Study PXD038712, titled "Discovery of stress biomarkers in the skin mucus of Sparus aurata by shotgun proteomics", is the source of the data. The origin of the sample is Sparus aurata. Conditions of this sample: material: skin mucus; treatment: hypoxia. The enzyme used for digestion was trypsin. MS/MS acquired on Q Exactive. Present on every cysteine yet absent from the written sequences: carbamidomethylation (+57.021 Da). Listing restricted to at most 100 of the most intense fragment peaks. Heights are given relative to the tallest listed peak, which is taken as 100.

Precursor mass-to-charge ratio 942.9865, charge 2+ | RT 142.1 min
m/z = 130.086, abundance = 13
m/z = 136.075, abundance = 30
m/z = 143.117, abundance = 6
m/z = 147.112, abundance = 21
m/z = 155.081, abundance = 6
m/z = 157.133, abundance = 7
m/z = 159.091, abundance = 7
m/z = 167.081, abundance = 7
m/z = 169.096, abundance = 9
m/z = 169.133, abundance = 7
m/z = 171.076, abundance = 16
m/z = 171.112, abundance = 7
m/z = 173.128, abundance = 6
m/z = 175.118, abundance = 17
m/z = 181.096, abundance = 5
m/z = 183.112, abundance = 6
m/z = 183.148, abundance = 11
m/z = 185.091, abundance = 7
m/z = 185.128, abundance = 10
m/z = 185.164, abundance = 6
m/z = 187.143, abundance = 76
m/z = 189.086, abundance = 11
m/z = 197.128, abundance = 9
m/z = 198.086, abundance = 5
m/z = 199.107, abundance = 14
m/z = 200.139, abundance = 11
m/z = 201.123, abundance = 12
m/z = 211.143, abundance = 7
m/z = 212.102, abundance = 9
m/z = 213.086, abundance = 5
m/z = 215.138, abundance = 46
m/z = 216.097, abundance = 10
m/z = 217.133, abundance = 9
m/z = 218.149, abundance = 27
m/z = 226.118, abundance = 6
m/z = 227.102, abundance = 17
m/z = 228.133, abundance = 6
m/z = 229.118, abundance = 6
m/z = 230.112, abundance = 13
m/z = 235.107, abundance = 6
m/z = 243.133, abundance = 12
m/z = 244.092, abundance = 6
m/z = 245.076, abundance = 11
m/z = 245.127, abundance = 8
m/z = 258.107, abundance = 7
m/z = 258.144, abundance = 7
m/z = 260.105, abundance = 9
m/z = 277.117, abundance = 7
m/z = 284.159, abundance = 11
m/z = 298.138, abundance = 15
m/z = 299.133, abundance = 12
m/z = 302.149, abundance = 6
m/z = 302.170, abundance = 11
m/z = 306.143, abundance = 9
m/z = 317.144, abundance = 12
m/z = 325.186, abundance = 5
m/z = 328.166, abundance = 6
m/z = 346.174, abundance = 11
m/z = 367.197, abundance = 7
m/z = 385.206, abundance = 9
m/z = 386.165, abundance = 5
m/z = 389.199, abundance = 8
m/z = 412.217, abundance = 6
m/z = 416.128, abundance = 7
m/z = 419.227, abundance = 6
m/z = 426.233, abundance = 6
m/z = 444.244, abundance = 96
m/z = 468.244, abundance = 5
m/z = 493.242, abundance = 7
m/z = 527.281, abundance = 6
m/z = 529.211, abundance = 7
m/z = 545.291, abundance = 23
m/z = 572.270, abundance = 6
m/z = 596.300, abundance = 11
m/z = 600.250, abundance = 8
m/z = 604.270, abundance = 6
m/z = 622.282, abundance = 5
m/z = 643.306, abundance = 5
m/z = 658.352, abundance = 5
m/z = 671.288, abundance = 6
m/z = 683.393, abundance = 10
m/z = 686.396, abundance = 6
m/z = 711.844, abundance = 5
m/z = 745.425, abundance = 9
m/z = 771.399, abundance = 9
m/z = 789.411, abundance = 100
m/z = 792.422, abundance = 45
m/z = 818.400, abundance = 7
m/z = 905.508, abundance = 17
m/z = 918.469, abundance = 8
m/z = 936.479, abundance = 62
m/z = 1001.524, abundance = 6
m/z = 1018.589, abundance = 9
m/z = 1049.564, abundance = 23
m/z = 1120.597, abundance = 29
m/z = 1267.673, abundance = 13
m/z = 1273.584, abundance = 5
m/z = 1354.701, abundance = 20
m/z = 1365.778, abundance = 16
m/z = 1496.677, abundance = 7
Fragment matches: y_1 147.112, y_2 218.149, y_4 444.244, y_5 545.291, y_7 789.411, y_8 936.479, y_9 1049.564, y_10 1120.597, y_11 1267.673, y_12 1354.701, b_2 215.138, b_3 302.170, y_1-NH3 130.086, y_2-H2O 200.139, y_2-NH3 201.123, y_4-H2O 426.233, y_5-H2O 527.281, y_7-H2O 771.399, y_8-H2O 918.469, b_2-H2O 197.128, b_3-H2O 284.159, b_4-H2O 385.206, b_8-H2O 818.400, a_2 187.143, internal AI-CO 157.133, internal ST-H2O 171.076, internal TP-CO 171.112, internal TP-H2O 181.096, internal AI 185.128, internal ST 189.086, internal QS-H2O 198.086, internal TP 199.107, internal TQ-H2O 212.102, internal QS 216.097, internal FP-CO 217.133, internal PE 227.102, internal TQ 230.112, internal SF 235.107, internal FP 245.127, internal PEA 298.138, internal STQ-H2O 299.133, internal SFA 306.143, internal STQ 317.144, internal PFT-H2O 328.166, internal PFT 346.174, internal SFAI 419.227, internal FPFT 493.242, internal PFTPE 572.270, internal PFTPEA 643.306
Sequences that fit:
1. TISTQSFAIFPFTPEAK	99%
Modifications: none
Monoisotopic mass: 1883.9669 Da
Explained intensity: 66%
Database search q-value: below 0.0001
From protein: Vitellogenin domain-containing protein (apobb.1, A0A671W882)
Location: 1461-1477
Taxon: Sparus aurata
Order not fixed by the main ion series: T1-I2, T4-Q5, P11-F12, P14-E15